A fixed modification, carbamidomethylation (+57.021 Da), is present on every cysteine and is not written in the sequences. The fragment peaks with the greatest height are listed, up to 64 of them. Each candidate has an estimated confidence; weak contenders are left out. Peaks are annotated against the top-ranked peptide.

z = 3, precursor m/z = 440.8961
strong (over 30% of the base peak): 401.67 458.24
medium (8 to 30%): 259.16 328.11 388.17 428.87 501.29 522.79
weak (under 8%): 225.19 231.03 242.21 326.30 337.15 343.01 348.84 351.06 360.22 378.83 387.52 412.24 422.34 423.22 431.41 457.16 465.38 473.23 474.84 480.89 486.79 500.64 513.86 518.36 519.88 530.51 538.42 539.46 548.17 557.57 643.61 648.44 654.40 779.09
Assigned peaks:
- 458.24: y7++
- 401.67: y6++
- 522.79: y8++
- 388.17: b3-H2O
- 501.29: y4-NH3 or b4-H2O
- 259.16: b2-H2O
- 328.11: y5++
- 513.86: y8-H2O++
Candidate peptides:
- EFELFHYLSK(+8.01): 99%
Elemental formula: C58[13C]6H89N11[15N]2O17 | Precursor mass error: +1.8 ppm | From protein: Transcriptional regulatory protein WalR (walR, A6QD57) | Measured neutral mass: 1319.666 Da

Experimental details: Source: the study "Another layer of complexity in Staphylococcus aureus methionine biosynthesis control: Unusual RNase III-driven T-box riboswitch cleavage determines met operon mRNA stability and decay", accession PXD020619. Derived from Staphylococcus aureus subsp. aureus str. Newman. Proteolytic enzyme: trypsin. Fragmentation = CID. Fragment m/z values are accurate only to about 0.5.